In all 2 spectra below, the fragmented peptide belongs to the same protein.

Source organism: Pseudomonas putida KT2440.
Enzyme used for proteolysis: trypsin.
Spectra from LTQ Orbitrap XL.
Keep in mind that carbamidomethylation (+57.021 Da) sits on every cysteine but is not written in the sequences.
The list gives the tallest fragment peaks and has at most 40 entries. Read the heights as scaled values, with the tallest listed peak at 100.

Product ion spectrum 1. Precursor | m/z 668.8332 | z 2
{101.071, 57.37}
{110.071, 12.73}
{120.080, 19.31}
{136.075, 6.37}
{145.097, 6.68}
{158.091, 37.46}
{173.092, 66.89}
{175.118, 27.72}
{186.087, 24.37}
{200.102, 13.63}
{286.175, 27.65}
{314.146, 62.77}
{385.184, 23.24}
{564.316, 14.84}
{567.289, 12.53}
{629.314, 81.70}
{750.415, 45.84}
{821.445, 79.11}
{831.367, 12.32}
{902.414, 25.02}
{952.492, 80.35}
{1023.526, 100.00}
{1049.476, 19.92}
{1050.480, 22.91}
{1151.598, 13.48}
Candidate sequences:
1) NAQAMASVFIER (confidence 0.90)
Annotation:
  1023.526 y9
  952.492 y8
  821.445 y7
  314.146 b3
  101.071 imm Q
  750.415 y6
  158.091 a2
  175.118 y1
  902.414 b9-H2O
  186.087 b2
  385.184 b4
  120.080 imm F
  564.316 y4
  200.102 int AQ
  1151.598 y10
  567.289 y10-H2O++

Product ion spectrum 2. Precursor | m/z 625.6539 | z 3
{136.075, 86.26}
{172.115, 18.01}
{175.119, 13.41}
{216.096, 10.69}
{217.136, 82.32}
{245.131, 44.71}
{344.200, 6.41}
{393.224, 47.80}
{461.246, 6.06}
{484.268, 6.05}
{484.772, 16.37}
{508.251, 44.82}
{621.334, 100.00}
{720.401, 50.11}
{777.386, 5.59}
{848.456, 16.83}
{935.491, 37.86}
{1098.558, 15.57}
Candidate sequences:
1) MIVAGFSAYSQVLDFAR (confidence 0.99)
Annotation:
  621.334 y5
  136.075 imm Y
  217.136 a2
  720.401 y6
  393.224 y3
  508.251 y4
  245.131 b2
  935.491 y8
  848.456 y7
  1098.558 y9
  175.119 y1
  216.096 int SQ
  344.200 b3

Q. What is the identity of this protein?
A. Serine hydroxymethyltransferase 2 (glyA2, Q88Q27).

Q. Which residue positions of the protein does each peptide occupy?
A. MIVAGFSAYSQVLDFAR (169-185), NAQAMASVFIER (293-304).

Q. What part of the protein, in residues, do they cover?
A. 29 of 417 amino acid residues (7%).